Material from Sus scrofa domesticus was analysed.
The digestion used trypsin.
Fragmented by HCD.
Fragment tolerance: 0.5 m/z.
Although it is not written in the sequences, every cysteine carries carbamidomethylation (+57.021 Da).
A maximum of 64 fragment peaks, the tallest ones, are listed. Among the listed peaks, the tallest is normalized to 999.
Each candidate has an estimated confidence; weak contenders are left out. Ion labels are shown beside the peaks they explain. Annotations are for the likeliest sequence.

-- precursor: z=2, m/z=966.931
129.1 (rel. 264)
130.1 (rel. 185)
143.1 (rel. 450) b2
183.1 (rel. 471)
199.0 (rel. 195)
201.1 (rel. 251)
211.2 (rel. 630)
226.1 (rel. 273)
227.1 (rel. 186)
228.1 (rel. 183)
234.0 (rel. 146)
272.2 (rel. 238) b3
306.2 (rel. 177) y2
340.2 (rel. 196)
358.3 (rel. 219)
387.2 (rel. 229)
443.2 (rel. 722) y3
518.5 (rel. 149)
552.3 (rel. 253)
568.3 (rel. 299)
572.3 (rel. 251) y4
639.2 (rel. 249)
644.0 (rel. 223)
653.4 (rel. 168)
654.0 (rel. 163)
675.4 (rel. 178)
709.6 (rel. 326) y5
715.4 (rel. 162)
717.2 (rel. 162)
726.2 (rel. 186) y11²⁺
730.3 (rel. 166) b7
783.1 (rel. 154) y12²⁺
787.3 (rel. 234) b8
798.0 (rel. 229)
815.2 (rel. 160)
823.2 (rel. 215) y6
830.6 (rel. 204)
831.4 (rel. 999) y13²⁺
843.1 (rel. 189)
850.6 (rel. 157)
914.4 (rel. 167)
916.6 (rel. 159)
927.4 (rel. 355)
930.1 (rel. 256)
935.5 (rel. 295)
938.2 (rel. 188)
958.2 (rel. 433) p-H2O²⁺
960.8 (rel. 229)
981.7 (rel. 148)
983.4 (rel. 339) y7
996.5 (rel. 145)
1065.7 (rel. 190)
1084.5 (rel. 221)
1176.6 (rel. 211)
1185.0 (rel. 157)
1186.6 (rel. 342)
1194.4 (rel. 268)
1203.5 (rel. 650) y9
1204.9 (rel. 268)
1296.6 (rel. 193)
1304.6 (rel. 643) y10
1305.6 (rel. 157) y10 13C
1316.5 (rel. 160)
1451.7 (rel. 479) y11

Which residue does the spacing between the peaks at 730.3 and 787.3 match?
The observed gap, 57.0, agrees with the residue mass of glycine (G), 57.0.

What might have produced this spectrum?
AAEPLFTGYCNHEHRM, probability 99%

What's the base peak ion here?
The signal at m/z 831.4 corresponds to y13²⁺, namely the last 13 residues (PLFTGYCNHEHRM), charge 2+.

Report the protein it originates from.
Beta-hexosaminidase subunit beta (HEXB, Q29548), residues 516 to 531.

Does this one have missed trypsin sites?
Count: 1. Location: after R15.

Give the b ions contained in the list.
b2, b3, b7 and b8.